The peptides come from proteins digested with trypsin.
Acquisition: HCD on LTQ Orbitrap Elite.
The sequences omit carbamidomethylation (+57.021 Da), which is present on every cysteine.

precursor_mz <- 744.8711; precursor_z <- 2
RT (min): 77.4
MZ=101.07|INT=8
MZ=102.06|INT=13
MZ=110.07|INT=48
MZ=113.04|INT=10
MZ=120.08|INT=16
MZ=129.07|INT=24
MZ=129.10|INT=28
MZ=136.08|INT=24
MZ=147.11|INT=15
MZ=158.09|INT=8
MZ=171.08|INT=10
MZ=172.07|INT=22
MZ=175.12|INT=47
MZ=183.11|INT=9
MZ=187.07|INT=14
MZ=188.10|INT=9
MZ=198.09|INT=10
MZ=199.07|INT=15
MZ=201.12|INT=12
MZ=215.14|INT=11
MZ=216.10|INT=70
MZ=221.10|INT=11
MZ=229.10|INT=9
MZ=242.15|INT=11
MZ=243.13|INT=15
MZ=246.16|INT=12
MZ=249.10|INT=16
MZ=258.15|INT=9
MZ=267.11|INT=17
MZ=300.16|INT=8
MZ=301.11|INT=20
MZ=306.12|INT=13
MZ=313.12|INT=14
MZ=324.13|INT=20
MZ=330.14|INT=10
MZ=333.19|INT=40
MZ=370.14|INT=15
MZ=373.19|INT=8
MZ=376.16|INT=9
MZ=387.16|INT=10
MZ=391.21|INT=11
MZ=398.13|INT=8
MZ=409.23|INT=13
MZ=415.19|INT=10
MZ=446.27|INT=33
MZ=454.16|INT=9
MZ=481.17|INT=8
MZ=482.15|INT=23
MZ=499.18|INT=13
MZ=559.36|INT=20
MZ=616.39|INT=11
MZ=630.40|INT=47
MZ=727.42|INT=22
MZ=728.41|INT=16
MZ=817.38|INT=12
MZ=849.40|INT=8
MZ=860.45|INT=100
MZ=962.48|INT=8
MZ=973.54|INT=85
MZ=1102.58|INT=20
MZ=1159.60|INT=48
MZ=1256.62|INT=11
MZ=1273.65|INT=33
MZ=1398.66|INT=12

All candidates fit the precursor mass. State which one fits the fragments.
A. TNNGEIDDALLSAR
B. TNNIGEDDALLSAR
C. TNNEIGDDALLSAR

Select A (TNNGEIDDALLSAR). Looking at matched b and y ions, we get 14 for A, 11 for B and 11 for C.

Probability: 99%
Fragment annotation:
ion	m/z
immonium E	102.06
y(1)-NH3	158.09
internal NG	172.07
y(1)	175.12
internal LS-H2O	183.11
internal GE	187.07
a(2)	188.10
b(2)-H2O	198.09
b(2)-NH3	199.07
internal LS	201.12
internal EI-CO	215.14
b(2)	216.10
internal NN	229.10
internal EI	243.13
y(2)	246.16
internal GEI	300.16
internal NGE	301.11
b(3)-NH3	313.12
b(3)	330.14
y(3)	333.19
b(4)-NH3	370.14
b(4)	387.16
y(4)	446.27
b(5)-NH3	499.18
y(5)	559.36
y(6)	630.40
y(7)-H2O	727.42
y(8)	860.45
y(9)	973.54
y(10)	1102.58
y(11)	1159.60
y(12)-NH3	1256.62
y(12)	1273.65